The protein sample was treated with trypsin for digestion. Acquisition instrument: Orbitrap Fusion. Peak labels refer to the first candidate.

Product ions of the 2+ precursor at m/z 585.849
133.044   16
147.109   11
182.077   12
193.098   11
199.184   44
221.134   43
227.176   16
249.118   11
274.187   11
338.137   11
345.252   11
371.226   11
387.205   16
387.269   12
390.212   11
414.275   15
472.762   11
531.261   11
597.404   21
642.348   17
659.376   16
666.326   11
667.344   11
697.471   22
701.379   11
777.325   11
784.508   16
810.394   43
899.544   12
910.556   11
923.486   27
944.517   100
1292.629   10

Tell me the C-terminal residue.
Lysine, written K.

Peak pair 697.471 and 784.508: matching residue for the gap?
They sit 87.037 apart, and that matches serine (S) (residue mass 87.032).

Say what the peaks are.
imm C(cam) = 133.044, a2 = 199.184, b2 = 227.176, b3 = 387.205, y4 = 414.275, y9²⁺ = 472.762, b5 = 531.261, y7 = 697.471, y8 = 784.508, y9 = 944.517

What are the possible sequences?
LIC(cam)SGIIGLPK (0.99)

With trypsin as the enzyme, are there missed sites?
No missed sites.

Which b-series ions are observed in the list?
b2, b3 and b5.

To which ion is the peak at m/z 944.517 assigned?
m/z 944.517 is y9: the last 9 residues (CSGIIGLPK), charge 1+.